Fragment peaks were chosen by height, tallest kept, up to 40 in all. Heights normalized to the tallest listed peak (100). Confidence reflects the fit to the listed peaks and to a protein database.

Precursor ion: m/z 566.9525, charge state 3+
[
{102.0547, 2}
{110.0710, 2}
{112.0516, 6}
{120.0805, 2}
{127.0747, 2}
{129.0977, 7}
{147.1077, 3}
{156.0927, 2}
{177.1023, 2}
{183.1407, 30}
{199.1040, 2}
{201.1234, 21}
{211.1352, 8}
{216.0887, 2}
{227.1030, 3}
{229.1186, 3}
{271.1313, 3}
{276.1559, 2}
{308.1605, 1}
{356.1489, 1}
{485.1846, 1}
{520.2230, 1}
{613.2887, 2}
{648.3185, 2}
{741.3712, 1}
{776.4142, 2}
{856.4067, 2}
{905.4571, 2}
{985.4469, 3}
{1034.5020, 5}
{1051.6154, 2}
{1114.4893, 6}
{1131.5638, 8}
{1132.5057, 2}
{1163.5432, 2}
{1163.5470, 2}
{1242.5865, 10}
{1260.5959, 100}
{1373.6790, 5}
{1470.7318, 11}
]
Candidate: EVPIPEEEKKDEEK
Conf.: confident, 99%
Other contenders: n/a
Intensity explained: 64%
Bond coverage: 10 of 13
Stretches of unproven order: E1-V2, D11-E12, E13-K14
Labelled peaks:
102.0547,a1
201.1234,a2
227.1030,internal-PE
229.1186,b2
276.1559,y2
308.1605,b3-H2O
485.1846,internal-PEEE
520.2230,y4
648.3185,y5
776.4142,y6
905.4571,y7
1034.5020,y8
1163.5432,y9
1242.5865,y10-H2O
1260.5959,y10
1373.6790,y11
1470.7318,y12

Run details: Enzyme: trypsin.